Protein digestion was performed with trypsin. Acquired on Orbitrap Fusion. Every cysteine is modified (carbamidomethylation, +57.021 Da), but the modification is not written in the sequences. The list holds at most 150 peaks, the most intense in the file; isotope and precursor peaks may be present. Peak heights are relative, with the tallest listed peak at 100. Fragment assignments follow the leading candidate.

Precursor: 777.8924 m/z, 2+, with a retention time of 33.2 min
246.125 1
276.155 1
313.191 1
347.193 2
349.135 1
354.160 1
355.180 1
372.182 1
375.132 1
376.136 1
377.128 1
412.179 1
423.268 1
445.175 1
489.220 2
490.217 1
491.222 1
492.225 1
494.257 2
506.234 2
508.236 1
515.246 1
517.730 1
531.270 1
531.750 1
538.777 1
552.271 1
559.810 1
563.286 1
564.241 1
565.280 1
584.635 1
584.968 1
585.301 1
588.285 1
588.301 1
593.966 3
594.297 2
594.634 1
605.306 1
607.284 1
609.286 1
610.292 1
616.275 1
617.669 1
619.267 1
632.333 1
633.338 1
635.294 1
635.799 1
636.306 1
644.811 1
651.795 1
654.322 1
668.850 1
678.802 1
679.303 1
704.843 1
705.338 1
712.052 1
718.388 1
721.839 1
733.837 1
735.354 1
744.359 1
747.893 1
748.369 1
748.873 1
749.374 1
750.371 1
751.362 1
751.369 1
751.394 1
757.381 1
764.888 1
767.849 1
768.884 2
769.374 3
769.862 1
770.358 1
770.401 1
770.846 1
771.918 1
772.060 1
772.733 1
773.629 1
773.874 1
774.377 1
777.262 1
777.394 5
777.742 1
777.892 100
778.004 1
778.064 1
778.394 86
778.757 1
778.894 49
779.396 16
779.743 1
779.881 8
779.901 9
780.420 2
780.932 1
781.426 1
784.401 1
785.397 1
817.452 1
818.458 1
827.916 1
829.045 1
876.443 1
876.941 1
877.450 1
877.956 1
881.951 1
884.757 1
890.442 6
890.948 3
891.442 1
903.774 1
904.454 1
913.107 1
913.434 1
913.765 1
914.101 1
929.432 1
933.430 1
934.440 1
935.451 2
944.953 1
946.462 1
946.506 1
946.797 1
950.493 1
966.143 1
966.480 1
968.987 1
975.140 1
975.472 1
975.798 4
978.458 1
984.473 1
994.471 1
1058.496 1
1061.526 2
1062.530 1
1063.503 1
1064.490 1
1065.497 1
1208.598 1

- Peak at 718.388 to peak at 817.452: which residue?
  The residue mass of valine (V) is 99.068, which matches the gap of 99.064.

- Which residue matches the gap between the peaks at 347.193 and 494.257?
  Here the gap is 147.064, a match for phenylalanine (F) with its residue mass of 147.068.

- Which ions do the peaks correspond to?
  m/z 276.16: y(2) +EK
m/z 347.19: y(3) +A
m/z 494.26: y(4) +F
m/z 609.29: y(5) +D
m/z 950.49: y(8) +LVE
m/z 506.23: b(4)
m/z 605.31: b(5) +V
m/z 718.39: b(6) +L
m/z 817.45: b(7) +V
m/z 946.51: b(8) +E
m/z 1061.53: b(9) +D
m/z 531.27: b(9)(2+)
m/z 1208.60: b(10) +F
m/z 704.84: b(12)(2+) +AE
m/z 588.29: b(5)-17
m/z 768.88: parent-18(2+)
m/z 769.37: parent-17(2+)
m/z 777.89: parent(2+)
m/z 778.39: parent(2+) iso1
m/z 778.89: parent(2+) iso2
m/z 779.40: parent(2+) iso3
m/z 818.46: b(7) iso1
m/z 1062.53: b(9) iso1

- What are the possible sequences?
  YRADVLVEDFAEK
Confidence: near certain, 99%

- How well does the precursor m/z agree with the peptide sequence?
  Against the calculated m/z of 777.8936, the error is -1.5 ppm.